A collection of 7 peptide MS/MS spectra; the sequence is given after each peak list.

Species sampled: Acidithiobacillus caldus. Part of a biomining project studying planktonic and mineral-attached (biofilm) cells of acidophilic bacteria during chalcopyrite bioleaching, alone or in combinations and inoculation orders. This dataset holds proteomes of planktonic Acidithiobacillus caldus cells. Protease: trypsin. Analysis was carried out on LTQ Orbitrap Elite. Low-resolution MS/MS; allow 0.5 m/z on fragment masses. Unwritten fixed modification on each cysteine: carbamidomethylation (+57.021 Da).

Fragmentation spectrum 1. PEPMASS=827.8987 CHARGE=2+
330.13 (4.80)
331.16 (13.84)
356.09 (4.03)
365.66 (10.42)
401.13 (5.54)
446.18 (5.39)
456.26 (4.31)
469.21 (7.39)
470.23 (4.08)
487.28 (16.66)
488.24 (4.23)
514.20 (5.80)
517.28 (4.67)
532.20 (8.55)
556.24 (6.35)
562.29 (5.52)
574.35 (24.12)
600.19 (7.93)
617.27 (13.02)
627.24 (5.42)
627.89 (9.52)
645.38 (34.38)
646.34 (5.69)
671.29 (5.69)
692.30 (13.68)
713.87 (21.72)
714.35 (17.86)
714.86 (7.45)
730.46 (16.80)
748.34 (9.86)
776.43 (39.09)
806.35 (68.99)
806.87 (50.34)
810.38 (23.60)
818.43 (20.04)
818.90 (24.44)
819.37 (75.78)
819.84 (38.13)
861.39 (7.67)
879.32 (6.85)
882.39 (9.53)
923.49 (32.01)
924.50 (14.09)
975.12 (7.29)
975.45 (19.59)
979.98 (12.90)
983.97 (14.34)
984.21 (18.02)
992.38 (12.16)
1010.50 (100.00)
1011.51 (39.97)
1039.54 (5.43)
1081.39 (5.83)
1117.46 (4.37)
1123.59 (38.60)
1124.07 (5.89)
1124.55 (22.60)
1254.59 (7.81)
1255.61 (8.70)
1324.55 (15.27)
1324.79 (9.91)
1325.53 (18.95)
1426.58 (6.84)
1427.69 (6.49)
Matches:
- AAEEMLSFMASRPSK 99%
Mass error: -1.6 ppm
Matched intensity: 58%
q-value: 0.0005
Fragment ions: y3 at 331.16; b4 at 401.13; y4-H2O at 469.21; y4 at 487.28; y4+i at 488.24; b5-H2O at 514.20; b5 at 532.20; y5-H2O at 556.24; y10(2+) at 562.29; y5 at 574.35; a6 at 617.27; b6-H2O at 627.24; y11(2+) at 627.89; y6 at 645.38; y6+i at 646.34; y12(2+) at 692.30; b7-H2O at 714.35; y7 at 776.43; p-H2O(2+) at 819.37; p-NH3(2+) at 819.84; b8-H2O at 861.39; b8 at 879.32; y8 at 923.49; y8+i at 924.50; b9-H2O at 992.38; y9 at 1010.50; y9+i at 1011.51; b10 at 1081.39; y10 at 1123.59; y11 at 1254.59; b12 at 1324.55

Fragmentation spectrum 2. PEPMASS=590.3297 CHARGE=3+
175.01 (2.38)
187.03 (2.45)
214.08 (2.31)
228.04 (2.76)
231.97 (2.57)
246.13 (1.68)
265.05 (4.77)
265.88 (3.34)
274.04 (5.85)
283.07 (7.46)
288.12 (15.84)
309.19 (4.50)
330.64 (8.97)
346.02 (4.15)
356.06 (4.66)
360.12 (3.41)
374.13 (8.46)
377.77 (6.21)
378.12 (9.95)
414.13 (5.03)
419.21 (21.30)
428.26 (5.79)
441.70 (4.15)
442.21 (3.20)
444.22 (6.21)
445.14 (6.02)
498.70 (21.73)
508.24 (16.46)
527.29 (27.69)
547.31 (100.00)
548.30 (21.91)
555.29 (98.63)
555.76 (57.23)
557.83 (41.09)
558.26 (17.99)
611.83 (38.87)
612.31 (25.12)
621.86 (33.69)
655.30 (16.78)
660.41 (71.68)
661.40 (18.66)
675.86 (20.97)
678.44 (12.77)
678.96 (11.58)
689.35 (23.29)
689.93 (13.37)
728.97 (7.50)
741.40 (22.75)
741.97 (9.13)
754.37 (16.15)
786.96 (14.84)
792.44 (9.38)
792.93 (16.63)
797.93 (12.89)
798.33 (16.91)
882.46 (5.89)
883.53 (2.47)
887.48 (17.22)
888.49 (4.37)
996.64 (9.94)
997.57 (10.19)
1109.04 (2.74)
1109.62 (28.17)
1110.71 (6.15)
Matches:
- VGDAALQVQNLLQMLR 99%
Mass error: +0.4 ppm
Matched intensity: 69%
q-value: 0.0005
Fragment ions: y1 at 175.01; y4(2+) at 274.04; y2 at 288.12; y5(2+) at 330.64; b8(2+) at 377.77; b5 at 414.13; y3 at 419.21; b9(2+) at 441.70; y7(2+) at 444.22; b10(2+) at 498.70; y8(2+) at 508.24; b6 at 527.29; y4 at 547.31; y4+i at 548.30; b11(2+) at 555.29; y9(2+) at 557.83; b12(2+) at 611.83; y10(2+) at 621.86; b7 at 655.30; y5 at 660.41; y5+i at 661.40; b13(2+) at 675.86; y11(2+) at 678.44; b14(2+) at 741.40; b8 at 754.37; b15(2+) or y14-H2O(2+) at 797.93; b9 at 882.46; b9+i at 883.53; y7 at 887.48; y7+i at 888.49; b11 at 1109.62; b11+i at 1110.71

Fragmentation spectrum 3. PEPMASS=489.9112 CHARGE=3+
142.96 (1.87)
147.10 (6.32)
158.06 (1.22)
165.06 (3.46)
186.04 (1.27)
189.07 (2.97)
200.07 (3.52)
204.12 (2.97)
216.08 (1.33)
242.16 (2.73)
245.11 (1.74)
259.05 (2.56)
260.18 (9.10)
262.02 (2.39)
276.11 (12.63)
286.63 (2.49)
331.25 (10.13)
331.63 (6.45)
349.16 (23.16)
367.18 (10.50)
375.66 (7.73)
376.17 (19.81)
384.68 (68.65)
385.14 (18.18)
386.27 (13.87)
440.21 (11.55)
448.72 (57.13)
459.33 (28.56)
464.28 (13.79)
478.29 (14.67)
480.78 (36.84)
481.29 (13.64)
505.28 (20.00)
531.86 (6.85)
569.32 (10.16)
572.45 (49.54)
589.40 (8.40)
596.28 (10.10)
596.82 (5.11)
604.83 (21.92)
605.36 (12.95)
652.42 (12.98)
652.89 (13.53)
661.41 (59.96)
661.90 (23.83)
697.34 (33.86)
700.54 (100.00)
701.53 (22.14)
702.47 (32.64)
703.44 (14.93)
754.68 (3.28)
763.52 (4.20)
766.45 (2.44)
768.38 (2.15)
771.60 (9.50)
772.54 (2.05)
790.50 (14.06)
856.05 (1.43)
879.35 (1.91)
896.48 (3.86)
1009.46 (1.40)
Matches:
- DHSGGNEAQLQALK 99%
Mass error: +0.3 ppm
Matched intensity: 61%
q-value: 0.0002
Fragment ions: y1 at 147.10; y2-H2O at 242.16; y2 at 260.18; y3 at 331.25; b7(2+) at 349.16; b8-H2O(2+) at 375.66; b8(2+) at 384.68; b9(2+) at 448.72; y4 at 459.33; b10(2+) at 505.28; b11(2+) at 569.32; y5 at 572.45; b12(2+) at 604.83; b13-H2O(2+) at 652.42; b13(2+) at 661.41; b7 at 697.34; y6 at 700.54; y6+i at 701.53; b8 at 768.38; y7 at 771.60; y7+i at 772.54; b9 at 896.48; b10 at 1009.46

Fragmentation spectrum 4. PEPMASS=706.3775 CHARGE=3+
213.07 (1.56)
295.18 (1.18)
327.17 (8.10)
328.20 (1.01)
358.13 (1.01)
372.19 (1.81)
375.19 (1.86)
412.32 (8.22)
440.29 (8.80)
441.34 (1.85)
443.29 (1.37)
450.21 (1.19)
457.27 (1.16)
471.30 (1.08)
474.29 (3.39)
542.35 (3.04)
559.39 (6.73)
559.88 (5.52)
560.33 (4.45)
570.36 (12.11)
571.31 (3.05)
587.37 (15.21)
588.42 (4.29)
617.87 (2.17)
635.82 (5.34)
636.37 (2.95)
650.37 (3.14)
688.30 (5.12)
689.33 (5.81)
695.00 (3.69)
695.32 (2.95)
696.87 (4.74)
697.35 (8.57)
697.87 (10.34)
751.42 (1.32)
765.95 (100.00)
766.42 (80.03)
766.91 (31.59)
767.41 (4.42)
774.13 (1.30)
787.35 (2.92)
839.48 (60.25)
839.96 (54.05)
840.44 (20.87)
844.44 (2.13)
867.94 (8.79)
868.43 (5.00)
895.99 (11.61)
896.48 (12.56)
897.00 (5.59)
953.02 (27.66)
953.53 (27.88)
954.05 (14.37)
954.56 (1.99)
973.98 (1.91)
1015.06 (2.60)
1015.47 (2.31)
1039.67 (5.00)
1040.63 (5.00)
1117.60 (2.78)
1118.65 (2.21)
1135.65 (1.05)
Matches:
- VLNIFPSIDTPTCAASVRR 90%
Mass error: +0.4 ppm
Matched intensity: 40%
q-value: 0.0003
Fragment ions: b3 at 327.17; b4 at 440.29; b4+i at 441.34; y10(2+) at 559.88; b5-NH3 or y5-H2O at 570.36; b5 at 587.37; y17(3+) at 635.82; y14(2+) at 765.95; y15(2+) at 839.48; b16(2+) at 844.44; y16(2+) at 895.99; y17(2+) at 953.02

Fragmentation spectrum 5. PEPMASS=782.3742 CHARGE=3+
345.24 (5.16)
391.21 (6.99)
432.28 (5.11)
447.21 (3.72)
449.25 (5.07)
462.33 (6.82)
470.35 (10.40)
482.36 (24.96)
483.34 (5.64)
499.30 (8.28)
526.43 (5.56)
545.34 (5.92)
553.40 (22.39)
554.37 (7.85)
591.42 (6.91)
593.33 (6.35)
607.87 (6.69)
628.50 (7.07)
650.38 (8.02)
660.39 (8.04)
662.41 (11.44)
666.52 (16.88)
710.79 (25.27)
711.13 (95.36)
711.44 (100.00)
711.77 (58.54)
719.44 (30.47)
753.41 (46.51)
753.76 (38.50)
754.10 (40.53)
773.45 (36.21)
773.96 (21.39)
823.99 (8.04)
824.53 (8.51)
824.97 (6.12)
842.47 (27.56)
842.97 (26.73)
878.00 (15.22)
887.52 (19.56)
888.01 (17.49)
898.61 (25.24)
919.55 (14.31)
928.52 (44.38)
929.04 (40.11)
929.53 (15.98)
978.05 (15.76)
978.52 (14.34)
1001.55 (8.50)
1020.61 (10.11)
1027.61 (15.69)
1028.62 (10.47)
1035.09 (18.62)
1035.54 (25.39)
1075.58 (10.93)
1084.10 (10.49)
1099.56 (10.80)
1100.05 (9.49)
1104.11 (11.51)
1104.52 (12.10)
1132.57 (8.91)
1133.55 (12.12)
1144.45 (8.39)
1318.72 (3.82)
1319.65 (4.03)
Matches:
- DSYRAGPAQEGWEMTLAHLGR 90%
Mass error: -0.5 ppm
Matched intensity: 22%
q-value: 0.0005
Fragment ions: y3 at 345.24; y4 at 482.36; y4+i at 483.34; y5 at 553.40; y5+i at 554.37; b5 at 593.33; b6 at 650.38; y6 at 666.52; a7 at 719.44; b16-H2O(2+) at 888.01; y8 at 898.61; b9-H2O at 928.52; y9 at 1027.61; y9+i at 1028.62; b10 at 1075.58; b11 at 1132.57; b12 at 1318.72

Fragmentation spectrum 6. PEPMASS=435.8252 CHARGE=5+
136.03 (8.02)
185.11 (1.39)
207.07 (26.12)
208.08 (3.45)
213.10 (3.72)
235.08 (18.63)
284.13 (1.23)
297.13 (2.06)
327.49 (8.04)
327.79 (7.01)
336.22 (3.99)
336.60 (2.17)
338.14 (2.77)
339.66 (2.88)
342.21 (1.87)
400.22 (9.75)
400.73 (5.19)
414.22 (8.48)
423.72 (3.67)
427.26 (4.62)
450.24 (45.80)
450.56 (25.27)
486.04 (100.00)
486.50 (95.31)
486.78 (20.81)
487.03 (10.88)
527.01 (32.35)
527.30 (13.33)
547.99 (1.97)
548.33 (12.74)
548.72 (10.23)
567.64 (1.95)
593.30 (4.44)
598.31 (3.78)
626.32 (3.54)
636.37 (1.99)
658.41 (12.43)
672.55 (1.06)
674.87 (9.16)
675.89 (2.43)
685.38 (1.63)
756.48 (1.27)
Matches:
- AYGWHVIPGVDGHDPEAVKK 90%
Mass error: -0.6 ppm
Matched intensity: 22%
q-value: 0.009
Fragment ions: immonium Y at 136.03; a2 at 207.07; b2 at 235.08; y6(2+) at 336.22; b7(2+) at 414.22; y4-H2O at 427.26; y13(3+) at 450.56; y10(2+) at 548.33; y12(2+) at 626.32; y13(2+) at 674.87

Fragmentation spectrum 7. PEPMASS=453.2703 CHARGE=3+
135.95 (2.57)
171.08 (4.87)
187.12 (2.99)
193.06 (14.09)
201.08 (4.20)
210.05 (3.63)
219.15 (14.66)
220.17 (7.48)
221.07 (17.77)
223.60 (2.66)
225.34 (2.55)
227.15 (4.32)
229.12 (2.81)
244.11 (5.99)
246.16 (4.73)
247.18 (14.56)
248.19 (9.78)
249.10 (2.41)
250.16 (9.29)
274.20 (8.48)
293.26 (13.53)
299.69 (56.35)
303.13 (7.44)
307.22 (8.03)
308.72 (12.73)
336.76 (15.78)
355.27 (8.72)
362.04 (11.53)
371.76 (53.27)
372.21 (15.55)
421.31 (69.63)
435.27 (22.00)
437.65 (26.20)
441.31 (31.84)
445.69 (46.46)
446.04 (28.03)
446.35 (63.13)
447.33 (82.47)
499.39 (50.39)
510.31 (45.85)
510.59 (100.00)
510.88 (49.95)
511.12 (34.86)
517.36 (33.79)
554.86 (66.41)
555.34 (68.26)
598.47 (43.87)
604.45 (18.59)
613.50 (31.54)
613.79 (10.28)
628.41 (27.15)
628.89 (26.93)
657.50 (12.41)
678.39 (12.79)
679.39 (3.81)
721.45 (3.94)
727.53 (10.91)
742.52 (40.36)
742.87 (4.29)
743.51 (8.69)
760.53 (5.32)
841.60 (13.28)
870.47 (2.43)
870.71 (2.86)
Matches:
- VRFPLEVATAVR 99%
Mass error: +1.0 ppm
Matched intensity: 29%
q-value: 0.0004
Fragment ions: y2 at 274.20; b5(2+) at 307.22; y6(2+) at 308.72; b6(2+) at 371.76; b7(2+) at 421.31; y4 at 446.35; p-H2O(3+) at 447.33; y5 at 517.36; b5 at 613.50; b6 at 742.52; b7 at 841.60